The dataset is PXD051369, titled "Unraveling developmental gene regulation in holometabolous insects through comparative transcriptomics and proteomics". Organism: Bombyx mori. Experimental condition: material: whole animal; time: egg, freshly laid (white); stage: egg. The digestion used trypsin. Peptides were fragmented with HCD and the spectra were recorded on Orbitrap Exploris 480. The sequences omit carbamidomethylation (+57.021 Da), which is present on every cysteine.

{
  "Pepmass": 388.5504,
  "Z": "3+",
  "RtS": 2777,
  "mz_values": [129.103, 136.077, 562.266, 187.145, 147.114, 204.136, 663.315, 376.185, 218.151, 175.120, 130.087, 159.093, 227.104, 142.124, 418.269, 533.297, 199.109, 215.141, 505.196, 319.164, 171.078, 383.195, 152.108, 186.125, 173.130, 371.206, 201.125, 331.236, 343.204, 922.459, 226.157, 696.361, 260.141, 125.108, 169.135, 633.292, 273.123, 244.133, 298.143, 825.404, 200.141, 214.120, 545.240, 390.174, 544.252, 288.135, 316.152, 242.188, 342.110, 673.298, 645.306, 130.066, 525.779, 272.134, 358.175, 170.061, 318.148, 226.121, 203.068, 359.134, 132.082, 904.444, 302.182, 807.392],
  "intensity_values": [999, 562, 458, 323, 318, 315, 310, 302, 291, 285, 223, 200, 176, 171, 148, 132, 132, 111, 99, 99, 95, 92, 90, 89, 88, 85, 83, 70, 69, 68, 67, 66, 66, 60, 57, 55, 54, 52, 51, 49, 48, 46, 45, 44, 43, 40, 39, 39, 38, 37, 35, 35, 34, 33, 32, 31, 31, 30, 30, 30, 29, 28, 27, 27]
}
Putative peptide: LKPEYDSLAK
Assignment confidence: 99%
Could also be: none
Modified residues: none | Molecular formula: C53H86N12O17 | Theoretical neutral mass: 1162.6234 Da | Cleavages seen: 9 of 9 | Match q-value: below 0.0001 | Measured neutral mass: 1162.629 Da | Residues whose order the peaks leave open: none
Fragment assignments: 129.103: y1-H2O, 136.077: imm Y, 147.114: y1, 218.151: y2, 130.087: y1-NH3, 418.269: y4, 533.297: y5, 505.196: internal PEYD, 201.125: y2-NH3, 331.236: y3, 922.459: y8, 696.361: y6, 298.143: internal DSL-H2O, 825.404: y7, 200.141: y2-H2O, 316.152: internal DSL, 242.188: b2, 525.779: y9^2, 904.444: y8-H2O, 807.392: y7-H2O